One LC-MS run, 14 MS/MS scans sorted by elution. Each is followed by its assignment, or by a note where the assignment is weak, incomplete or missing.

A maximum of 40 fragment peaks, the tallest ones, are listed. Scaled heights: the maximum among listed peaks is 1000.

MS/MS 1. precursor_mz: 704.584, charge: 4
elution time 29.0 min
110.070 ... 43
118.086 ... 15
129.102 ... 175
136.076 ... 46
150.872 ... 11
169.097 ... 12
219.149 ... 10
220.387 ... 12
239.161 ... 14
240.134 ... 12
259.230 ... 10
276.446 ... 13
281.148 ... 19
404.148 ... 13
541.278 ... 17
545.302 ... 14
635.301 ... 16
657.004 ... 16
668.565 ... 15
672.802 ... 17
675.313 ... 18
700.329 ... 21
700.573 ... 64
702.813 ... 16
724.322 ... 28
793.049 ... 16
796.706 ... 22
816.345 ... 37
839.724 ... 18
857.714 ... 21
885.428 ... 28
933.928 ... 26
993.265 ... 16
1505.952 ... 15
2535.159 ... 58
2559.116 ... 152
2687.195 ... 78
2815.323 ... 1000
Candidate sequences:
1. KKIYDGGARTEDDEQSHPTKYDYV [weak]
Annotated peaks: 118.086 y(1); 281.148 y(2); 885.428 y(7); 2559.116 y(22); 2687.195 y(23); 129.102 b(2)^2; 2535.159 b(22); 675.313 y(11)-NH3^2; 700.329 precursor-NH3^4; 110.070 immonium H; 136.076 immonium Y; 700.573 precursor-NH3^4+i

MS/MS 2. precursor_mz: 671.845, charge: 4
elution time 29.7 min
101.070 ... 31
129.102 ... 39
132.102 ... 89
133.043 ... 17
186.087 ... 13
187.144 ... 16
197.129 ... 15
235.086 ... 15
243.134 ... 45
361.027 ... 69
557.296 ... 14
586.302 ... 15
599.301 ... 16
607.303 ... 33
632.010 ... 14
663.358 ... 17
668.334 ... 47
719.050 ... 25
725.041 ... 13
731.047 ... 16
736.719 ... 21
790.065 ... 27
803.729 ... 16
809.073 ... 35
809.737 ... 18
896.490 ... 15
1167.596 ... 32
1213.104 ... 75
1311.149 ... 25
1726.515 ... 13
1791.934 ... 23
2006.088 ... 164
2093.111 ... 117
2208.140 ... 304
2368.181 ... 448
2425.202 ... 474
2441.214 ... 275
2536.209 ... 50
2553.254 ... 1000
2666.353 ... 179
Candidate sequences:
1. AMERFGSRNGKTSKKITISDC(+57.02)GQL [strong]
Backbone bonds with an ion: 8 of 23; Taxon: Mus musculus; Order taken from the database: A1-T12, S13-I16, T17-I18
Annotated peaks: 132.102 y(1); 668.334 b(12)^2; 1791.934 b(16); 896.490 b(16)^2; 2006.088 b(18); 2093.111 b(19); 2208.140 b(20); 736.719 b(20)^3; 2368.181 b(21); 790.065 b(21)^3; 2425.202 b(22); 1213.104 b(22)^2; 809.073 b(22)^3; 2553.254 b(23); 243.134 y(2)-NH3; 2536.209 b(23)-NH3; 186.087 internal GQ; 101.070 immonium Q; 133.043 immonium C(cam)

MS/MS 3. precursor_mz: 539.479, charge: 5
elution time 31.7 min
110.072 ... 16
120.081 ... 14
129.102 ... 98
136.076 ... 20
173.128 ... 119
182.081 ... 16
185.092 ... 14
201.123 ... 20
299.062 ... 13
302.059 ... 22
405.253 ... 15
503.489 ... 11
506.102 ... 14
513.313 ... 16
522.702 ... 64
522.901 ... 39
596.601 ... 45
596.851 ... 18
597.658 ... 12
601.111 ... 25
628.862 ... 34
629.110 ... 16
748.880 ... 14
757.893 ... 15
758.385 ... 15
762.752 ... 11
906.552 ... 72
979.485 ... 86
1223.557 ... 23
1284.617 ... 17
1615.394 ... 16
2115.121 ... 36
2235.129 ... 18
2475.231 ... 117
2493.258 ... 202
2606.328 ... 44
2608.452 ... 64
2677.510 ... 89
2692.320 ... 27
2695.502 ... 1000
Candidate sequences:
1. SLEEAKKKKEDALEDTRDSEMKL [weak]
Annotated peaks: 979.485 y(8); 1223.557 y(10); 2493.258 y(21); 2606.328 y(22); 201.123 b(2); 2475.231 y(21)-H2O; 173.128 a(2)

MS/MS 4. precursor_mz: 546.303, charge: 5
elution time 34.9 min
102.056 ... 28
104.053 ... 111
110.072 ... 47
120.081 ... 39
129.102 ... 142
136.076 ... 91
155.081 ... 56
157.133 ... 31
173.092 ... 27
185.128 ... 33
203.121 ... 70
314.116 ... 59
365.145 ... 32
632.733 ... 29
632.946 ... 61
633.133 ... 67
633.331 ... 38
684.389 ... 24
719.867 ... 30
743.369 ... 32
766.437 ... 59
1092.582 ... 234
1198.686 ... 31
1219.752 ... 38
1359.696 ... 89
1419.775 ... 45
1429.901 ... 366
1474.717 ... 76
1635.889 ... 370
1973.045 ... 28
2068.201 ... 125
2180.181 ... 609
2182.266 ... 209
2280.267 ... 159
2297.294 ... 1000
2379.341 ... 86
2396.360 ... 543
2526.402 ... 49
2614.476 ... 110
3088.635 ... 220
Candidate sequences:
1. EAMVDNWRPAQPLKNRKIKASFK [strong]
Backbone bonds with an ion: 5 of 22; Taxon: Mus musculus; Order taken from the database: E1-M3, N6-Q11, P12-L13, K14-K23
Annotated peaks: 1219.752 y(10); 1429.901 y(12); 2182.266 y(18); 2297.294 y(19); 766.437 y(19)^3; 2396.360 y(20); 1198.686 y(20)^2; 129.102 y(1)-H2O; 2280.267 y(19)-NH3; 2379.341 y(20)-NH3; 314.116 b(3)-H2O; 102.056 a(1); 173.092 a(2); 104.053 immonium M; 120.081 immonium F

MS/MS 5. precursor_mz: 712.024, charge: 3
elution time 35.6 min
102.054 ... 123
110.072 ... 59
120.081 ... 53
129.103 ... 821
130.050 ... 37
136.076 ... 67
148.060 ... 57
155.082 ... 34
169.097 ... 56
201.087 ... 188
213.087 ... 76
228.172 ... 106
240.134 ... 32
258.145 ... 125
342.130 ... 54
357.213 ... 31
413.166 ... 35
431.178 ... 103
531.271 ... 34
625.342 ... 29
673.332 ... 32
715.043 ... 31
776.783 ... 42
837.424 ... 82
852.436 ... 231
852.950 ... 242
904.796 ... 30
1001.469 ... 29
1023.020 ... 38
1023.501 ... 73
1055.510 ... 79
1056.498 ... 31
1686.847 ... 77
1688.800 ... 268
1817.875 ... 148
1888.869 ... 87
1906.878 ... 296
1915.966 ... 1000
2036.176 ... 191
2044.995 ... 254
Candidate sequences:
1. VKEFFNGKEPSRGINPDEA [strong]
Backbone bonds with an ion: 6 of 18; Taxon: Mus musculus; Order taken from the database: V1-K2, F4-E9, P10-N15, P16-D17
Annotated peaks: 431.178 y(4); 1055.510 y(10); 1906.878 y(17); 228.172 b(2); 357.213 b(3); 852.436 b(15)^2; 1915.966 b(17); 2044.995 b(18); 1023.020 b(18)^2; 201.087 y(2)-H2O; 413.166 y(4)-H2O; 1888.869 y(17)-H2O; 531.271 b(9)-H2O^2; 1686.847 b(15)-NH3; 213.087 internal PD; 240.134 internal KE-H2O; 258.145 internal KE; 342.130 internal PDE; 625.342 internal PSRGIN; 102.054 immonium E; 120.081 immonium F

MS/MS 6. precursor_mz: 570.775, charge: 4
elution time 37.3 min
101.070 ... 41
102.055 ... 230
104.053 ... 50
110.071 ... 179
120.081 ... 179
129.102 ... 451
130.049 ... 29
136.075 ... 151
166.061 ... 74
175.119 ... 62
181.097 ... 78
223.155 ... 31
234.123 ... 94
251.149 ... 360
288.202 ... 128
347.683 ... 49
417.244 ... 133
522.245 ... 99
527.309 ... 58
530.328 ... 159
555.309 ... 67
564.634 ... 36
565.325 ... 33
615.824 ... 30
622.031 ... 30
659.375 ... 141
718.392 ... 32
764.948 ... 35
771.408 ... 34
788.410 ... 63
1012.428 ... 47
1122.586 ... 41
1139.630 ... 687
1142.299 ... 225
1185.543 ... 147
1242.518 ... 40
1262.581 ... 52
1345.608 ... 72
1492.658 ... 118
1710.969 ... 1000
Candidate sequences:
1. LHPEDRGQAEETEEELEIR [strong]
Backbone bonds with an ion: 8 of 18; Taxon: Mus musculus; Order taken from the database: L1-H2, P3-E11, T12-E13
Annotated peaks: 175.119 y(1); 288.202 y(2); 417.244 y(3); 530.328 y(4); 659.375 y(5); 788.410 y(6); 251.149 b(2); 1262.581 b(11); 1492.658 b(13); 1345.608 b(12)-H2O; 223.155 a(2); 101.070 immonium Q; 102.055 immonium E; 110.071 immonium H

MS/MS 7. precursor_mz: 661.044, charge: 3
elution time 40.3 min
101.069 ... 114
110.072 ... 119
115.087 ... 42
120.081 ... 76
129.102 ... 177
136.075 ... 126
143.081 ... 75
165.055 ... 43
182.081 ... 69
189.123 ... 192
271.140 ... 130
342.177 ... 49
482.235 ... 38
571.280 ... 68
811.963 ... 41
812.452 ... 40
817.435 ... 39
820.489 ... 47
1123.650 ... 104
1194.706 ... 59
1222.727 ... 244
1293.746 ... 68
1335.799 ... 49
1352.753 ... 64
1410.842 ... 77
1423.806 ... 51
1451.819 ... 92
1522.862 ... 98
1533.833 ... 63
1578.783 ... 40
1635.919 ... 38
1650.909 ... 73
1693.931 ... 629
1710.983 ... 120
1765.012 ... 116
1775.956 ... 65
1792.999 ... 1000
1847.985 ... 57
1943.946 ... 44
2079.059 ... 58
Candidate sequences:
1. AAQASAAPKAGTATGRIVAVIG [strong]
Backbone bonds with an ion: 6 of 21; Taxon: Mus musculus; Order taken from the database: S5-A7, P8-A19, I21-G22
Annotated peaks: 189.123 y(2); 1410.842 y(15); 1710.983 y(19); 143.081 b(2); 271.140 b(3); 342.177 b(4); 571.280 b(7); 1693.931 b(19); 1792.999 b(20); 482.235 b(6)-H2O; 115.087 a(2); 1765.012 a(20); 101.069 immonium Q

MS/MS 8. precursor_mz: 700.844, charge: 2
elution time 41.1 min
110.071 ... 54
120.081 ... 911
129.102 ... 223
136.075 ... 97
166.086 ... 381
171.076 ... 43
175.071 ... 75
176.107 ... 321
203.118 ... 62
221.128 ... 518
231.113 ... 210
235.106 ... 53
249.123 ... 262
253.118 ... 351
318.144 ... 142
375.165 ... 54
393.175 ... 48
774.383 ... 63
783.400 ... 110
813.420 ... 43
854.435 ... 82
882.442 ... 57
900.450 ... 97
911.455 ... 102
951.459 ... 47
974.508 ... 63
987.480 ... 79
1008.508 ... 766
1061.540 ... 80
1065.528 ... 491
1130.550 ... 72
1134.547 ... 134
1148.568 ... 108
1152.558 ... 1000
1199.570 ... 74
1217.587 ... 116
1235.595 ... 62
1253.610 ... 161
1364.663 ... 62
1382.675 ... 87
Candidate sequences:
1. FTSGPGARISSSSF [very strong]
Backbone bonds with an ion: 12 of 13; Taxon: Mus musculus; Order taken from the database: I9-S10
Annotated peaks: 166.086 y(1); 253.118 y(2); 783.400 y(7); 854.435 y(8); 911.455 y(9); 1008.508 y(10); 1065.528 y(11); 1152.558 y(12); 1253.610 y(13); 249.123 b(2); 393.175 b(4); 774.383 b(8); 974.508 b(10); 1061.540 b(11); 1148.568 b(12); 1235.595 b(13); 235.106 y(2)-H2O; 1134.547 y(12)-H2O; 231.113 b(2)-H2O; 318.144 b(3)-H2O; 375.165 b(4)-H2O; 1130.550 b(12)-H2O; 1217.587 b(13)-H2O; 221.128 a(2); 175.071 internal SS; 120.081 immonium F

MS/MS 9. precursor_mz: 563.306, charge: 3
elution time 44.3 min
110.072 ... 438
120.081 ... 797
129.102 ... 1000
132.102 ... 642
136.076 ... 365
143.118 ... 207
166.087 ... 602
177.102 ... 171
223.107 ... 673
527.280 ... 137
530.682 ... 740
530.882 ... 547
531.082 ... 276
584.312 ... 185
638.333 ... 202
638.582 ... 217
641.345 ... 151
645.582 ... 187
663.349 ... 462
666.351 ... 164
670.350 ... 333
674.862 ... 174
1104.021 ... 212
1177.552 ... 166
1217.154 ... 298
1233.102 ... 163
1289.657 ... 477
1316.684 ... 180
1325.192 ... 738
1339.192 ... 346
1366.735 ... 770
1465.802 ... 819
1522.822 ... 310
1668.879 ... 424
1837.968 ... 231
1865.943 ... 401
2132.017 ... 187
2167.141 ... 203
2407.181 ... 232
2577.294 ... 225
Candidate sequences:
1. FKKFISDKDASVVGF [weak]
Annotated peaks: 166.087 y(1); 223.107 y(2); 1366.735 b(12); 1465.802 b(13); 1522.822 b(14); 674.862 b(12)-H2O^2; 120.081 immonium F

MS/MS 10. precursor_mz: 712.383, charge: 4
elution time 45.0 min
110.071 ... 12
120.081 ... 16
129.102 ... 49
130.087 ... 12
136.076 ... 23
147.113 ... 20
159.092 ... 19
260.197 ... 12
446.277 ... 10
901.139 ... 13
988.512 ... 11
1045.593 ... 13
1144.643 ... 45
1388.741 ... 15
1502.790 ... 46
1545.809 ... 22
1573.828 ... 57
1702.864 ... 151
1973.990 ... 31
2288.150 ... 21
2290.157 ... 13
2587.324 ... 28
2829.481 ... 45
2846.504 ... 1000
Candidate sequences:
1. RELPGRKYAPGYNAEVGDKWIWLK [strong]
Backbone bonds with an ion: 10 of 23; Taxon: Mus musculus; Order taken from the database: R1-Y12, G17-D18, K19-W20
Annotated peaks: 147.113 y(1); 260.197 y(2); 446.277 y(3); 1045.593 y(8); 1144.643 y(9); 1388.741 b(12); 1502.790 b(13); 1573.828 b(14); 1702.864 b(15); 1973.990 b(18); 2288.150 b(20); 2587.324 b(22); 129.102 y(1)-H2O; 130.087 y(1)-NH3; 2846.504 precursor; 136.076 immonium Y; 159.092 immonium W

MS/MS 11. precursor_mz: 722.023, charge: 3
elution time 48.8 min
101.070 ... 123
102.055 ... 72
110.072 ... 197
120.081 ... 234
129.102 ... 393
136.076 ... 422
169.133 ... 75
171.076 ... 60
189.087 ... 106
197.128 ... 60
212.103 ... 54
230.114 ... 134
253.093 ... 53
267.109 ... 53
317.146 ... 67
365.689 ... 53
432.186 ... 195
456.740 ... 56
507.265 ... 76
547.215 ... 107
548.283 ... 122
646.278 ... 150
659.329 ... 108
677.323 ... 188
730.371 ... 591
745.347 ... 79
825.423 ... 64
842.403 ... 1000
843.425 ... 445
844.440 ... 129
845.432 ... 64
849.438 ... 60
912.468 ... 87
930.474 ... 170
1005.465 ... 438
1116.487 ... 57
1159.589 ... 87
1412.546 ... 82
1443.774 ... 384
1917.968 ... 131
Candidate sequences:
1. ASAKVSDAISTQYPVVDHEF [very strong]
Backbone bonds with an ion: 10 of 19; Taxon: Mus musculus; Order taken from the database: A1-A3, K4-D7, I9-S10, T11-Q12, H18-F20
Annotated peaks: 432.186 y(3); 547.215 y(4); 646.278 y(5); 745.347 y(6); 842.403 y(7); 1005.465 y(8); 230.114 b(3); 659.329 b(7); 730.371 b(8); 365.689 b(8)^2; 930.474 b(10); 1159.589 b(12); 1116.487 y(9)-NH3; 212.103 b(3)-H2O; 912.468 b(10)-H2O; 456.740 b(10)-H2O^2; 507.265 b(11)-H2O^2; 169.133 internal PV-CO; 171.076 internal ST-H2O; 189.087 internal ST; 197.128 internal PV; 253.093 internal DH; 267.109 internal HE; 317.146 internal STQ; 548.283 internal PVVDH; 677.323 internal PVVDHE; 101.070 immonium Q; 102.055 immonium E; 110.072 immonium H; 120.081 immonium F; 136.076 immonium Y

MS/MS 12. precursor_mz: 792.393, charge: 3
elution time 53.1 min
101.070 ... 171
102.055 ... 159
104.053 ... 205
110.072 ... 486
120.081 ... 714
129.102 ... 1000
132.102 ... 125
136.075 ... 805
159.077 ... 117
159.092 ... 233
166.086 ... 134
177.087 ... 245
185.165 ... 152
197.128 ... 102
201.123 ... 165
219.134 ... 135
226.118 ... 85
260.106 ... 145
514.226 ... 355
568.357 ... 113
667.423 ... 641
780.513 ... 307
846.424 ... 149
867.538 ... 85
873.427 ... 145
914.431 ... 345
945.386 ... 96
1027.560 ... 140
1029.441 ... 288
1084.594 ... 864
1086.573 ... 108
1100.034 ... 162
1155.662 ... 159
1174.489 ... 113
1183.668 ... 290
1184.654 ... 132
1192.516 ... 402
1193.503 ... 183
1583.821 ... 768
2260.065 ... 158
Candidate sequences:
1. ARVALVLSGC(+57.02)GVYDGTEIHEASA [strong]
Backbone bonds with an ion: 8 of 22; Order taken from the database: A1-G9, G15-I18, H19-A21, S22-A23
Annotated peaks: 177.087 y(2); 514.226 y(5); 914.431 y(9); 1029.441 y(10); 1192.516 y(11); 867.538 b(9); 1027.560 b(10); 1084.594 b(11); 1183.668 b(12); 1100.034 b(21)^2; 159.077 y(2)-H2O; 1174.489 y(11)-H2O; 1155.662 a(12); 201.123 internal LS; 102.055 immonium E; 110.072 immonium H; 136.075 immonium Y

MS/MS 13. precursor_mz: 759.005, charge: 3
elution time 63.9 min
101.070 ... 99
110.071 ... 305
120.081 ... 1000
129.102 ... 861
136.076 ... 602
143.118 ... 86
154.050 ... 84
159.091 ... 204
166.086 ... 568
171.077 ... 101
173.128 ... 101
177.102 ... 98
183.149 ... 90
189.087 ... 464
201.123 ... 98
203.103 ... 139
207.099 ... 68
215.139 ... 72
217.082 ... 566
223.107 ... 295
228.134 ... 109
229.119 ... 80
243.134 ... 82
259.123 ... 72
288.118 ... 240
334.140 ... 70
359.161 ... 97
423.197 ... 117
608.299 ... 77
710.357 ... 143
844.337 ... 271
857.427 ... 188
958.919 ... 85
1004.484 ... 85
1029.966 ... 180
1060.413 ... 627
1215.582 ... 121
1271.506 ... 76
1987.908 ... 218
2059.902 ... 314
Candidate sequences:
1. SEAAADREDDPNFFKMVEGF [strong]
Backbone bonds with an ion: 9 of 19; Taxon: Mus musculus; Order taken from the database: S1-E2, A5-D10, P11-N12, K15-E18
Annotated peaks: 166.086 y(1); 223.107 y(2); 710.357 y(6); 857.427 y(7); 1004.484 y(8); 1215.582 y(10); 608.299 y(10)^2; 958.919 y(16)^2; 1987.908 y(17); 1029.966 y(18)^2; 217.082 b(2); 288.118 b(3); 359.161 b(4); 1060.413 b(10); 1271.506 b(12); 334.140 y(3)-H2O; 189.087 a(2); 201.123 internal VE-CO; 229.119 internal VE; 120.081 immonium F

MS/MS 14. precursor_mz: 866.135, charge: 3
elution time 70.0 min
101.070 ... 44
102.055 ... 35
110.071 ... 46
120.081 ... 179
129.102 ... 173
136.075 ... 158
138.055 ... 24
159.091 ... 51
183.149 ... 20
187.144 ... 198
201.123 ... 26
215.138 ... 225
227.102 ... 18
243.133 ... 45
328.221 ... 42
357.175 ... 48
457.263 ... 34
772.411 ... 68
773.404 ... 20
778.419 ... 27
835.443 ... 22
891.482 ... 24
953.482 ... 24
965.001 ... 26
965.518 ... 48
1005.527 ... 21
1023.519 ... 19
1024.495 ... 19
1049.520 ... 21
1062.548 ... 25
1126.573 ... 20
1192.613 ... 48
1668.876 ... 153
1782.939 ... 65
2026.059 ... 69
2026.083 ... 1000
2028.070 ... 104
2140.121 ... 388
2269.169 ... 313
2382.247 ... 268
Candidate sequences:
1. TIIENPFLNGEVIRLDGAIRMQP [strong]
Backbone bonds with an ion: 7 of 22; Taxon: Mus musculus; Order taken from the database: T1-I2, P6-F7, N9-D16, G17-P23
Annotated peaks: 772.411 y(7); 1668.876 y(15); 891.482 y(16)^2; 2026.083 y(18); 2140.121 y(19); 2269.169 y(20); 2382.247 y(21); 215.138 b(2); 328.221 b(3); 457.263 b(4); 227.102 y(2)-NH3; 1126.573 y(20)-NH3^2; 187.144 a(2); 243.133 internal IE; 357.175 internal IEN; 101.070 immonium Q; 102.055 immonium E; 120.081 immonium F

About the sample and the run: organism=Mus musculus. No enzymatic digestion preceded the measurement of these peptides. Spectra from Q Exactive.